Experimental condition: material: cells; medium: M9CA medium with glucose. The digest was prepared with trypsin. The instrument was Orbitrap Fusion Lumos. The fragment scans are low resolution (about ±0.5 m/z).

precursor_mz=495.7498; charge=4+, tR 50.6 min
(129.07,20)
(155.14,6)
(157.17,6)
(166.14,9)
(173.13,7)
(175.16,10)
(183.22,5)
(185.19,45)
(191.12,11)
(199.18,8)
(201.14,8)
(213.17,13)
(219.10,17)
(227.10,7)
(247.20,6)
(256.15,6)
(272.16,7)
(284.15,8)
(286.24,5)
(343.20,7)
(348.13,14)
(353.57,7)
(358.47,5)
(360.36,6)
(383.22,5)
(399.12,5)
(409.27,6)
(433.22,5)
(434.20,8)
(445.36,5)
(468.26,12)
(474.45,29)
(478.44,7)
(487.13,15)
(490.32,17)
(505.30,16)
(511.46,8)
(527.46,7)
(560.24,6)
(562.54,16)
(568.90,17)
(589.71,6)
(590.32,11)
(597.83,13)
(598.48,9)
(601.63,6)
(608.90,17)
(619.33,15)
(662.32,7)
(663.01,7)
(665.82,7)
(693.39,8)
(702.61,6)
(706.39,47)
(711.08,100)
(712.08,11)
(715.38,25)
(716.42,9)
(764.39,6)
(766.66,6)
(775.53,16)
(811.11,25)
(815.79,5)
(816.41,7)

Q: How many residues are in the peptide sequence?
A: It contains 17 residues.

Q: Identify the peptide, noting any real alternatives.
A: LVM(+15.99)AEPEAHRDPLAMQR
Confidence: very high

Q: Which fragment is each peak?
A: 157.17 y1-H2O, 175.16 y1, 185.19 a2, 213.17 b2, 360.36 b3, 434.20 y3, 474.45 y12³⁺, 505.30 y4, 560.24 b5, 562.54 y9²⁺, 590.32 y15³⁺, 597.83 y10²⁺, 662.32 y11²⁺, 711.08 y12²⁺, 715.38 y6, 716.42 y6 M+1, 775.53 y13²⁺, 811.11 y14²⁺

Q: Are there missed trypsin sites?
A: 1 left uncut: after R10.

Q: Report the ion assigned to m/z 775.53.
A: Assignment for m/z 775.53: y13²⁺, i.e. the last 13 residues (EPEAHRDPLAMQR), charge 2+.